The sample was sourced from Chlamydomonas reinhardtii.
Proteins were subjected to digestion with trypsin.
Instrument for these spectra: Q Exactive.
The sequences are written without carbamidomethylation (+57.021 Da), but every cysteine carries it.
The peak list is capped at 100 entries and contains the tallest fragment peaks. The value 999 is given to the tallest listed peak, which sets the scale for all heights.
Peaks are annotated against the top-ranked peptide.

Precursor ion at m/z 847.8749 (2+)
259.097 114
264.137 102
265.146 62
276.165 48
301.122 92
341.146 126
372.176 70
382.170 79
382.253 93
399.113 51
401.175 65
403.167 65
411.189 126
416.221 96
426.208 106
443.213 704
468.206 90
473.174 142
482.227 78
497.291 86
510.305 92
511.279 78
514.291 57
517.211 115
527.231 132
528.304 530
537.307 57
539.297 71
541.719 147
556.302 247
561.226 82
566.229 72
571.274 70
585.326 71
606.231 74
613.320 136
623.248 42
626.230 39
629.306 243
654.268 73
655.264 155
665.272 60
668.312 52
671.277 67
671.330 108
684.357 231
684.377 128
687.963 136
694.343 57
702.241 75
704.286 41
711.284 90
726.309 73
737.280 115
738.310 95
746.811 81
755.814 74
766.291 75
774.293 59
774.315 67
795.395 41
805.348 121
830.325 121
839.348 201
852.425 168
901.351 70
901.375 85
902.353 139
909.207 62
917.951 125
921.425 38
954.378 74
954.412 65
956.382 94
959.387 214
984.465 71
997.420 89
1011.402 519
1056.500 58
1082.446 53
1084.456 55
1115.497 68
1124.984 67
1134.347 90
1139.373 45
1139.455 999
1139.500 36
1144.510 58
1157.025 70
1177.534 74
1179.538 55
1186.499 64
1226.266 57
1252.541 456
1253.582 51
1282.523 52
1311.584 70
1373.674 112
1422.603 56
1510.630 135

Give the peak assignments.
mz,ion
517.211,y4
654.268,y5 +H
711.284,y6 +G
839.348,y7 +Q
954.378,y8 +D
1011.402,y9 +G
1082.446,y10 +A
541.719,y10^2+
1139.455,y11 +G
1252.541,y12 +I
1510.630,y14 +EE
755.814,y14^2+
443.213,b4
556.302,b5 +I
613.320,b6 +G
684.357,b7 +A
984.465,b10 +GDQ
561.226,y11-H2O^2+
746.811,y14-H2O^2+
528.304,a5
585.326,a6
372.176,int LEE

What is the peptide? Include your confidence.
1) ALEEIGAGDQGHMFGY, probability 99%

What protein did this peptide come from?
S-adenosylmethionine synthase (METM, A8HYU5), residues 117 to 132.